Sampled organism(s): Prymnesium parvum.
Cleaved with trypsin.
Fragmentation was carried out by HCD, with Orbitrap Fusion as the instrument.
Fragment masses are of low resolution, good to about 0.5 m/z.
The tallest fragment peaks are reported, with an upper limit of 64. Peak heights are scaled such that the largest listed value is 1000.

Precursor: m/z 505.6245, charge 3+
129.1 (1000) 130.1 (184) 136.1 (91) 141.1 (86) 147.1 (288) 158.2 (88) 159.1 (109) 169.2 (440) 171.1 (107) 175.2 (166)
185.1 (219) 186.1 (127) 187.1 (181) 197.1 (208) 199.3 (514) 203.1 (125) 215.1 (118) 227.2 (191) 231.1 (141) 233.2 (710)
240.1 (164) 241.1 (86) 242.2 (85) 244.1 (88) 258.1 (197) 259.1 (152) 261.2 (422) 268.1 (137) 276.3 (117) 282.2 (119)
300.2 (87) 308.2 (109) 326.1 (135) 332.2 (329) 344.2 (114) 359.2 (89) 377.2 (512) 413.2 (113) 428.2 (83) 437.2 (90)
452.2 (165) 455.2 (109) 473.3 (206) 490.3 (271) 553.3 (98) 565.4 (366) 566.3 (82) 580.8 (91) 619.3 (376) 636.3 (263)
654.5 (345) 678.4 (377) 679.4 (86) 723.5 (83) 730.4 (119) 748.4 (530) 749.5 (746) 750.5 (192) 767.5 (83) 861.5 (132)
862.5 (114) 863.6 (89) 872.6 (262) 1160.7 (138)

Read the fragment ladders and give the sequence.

The precursor m/z of 505.6245 at charge 3+ translates to a neutral mass of 1513.852 Da.

y ladder, starting at 19.018 for water plus a proton, read from the C-terminus:
y1 147.1: +128.1 = K/Q
y2 276.3: +129.2 = E
y3 377.2: +100.9 = T
y4 490.3: +113.1 = L/I
y5 619.3: +129.0 = E
y6 748.4: +129.1 = E
y7 861.5: +113.1 = L/I
y(n) 1160.7: +299.2 = a gap that fits L/I + W (order open)
Final y -> MH+: 354.2 = a gap, not read here

b-ion ladder, read starting at the N-terminus, from a single proton (1.007):
b2 227.2: +226.2 = a gap that fits E + P, or L/I + L/I (order open)
b4 452.2: +225.0 = a gap that fits K/Q + P (order open)
b5 553.3: +101.1 = T
b6 654.5: +101.2 = T
b7 767.5: +113.0 = L/I

b 227.2 plus y 1160.7 differs from the neutral mass plus two protons by 128.0 = K/Q
b 452.2 plus y 1160.7 differs from the neutral mass plus two protons by 97.0 = P

That gives (226.2 Da)(K/Q)PTTLEELTE(K/Q); these steps do not settle the rest. Leu and Ile weigh the same, so both are written L.

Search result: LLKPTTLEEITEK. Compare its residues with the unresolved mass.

226.2 Da is LL, whose residues add up to 226.168.
The whole peptide comes to 1513.860 Da, against 1513.852 measured.

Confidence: almost certain
Interpreted peaks: y1-H2O = 129.1, y1 = 147.1, a2 = 199.3, b2 = 227.2, y2-H2O = 258.1, y2 = 276.3, y3-H2O = 359.2, y3 = 377.2, b4 = 452.2, y4 = 490.3, b5 = 553.3, y10²⁺ = 580.8, y5 = 619.3, b6 = 654.5, y6-H2O = 730.4, y6 = 748.4, b7-H2O = 749.5, b7-H2O iso1 = 750.5, b7 = 767.5, y7 = 861.5, y10 = 1160.7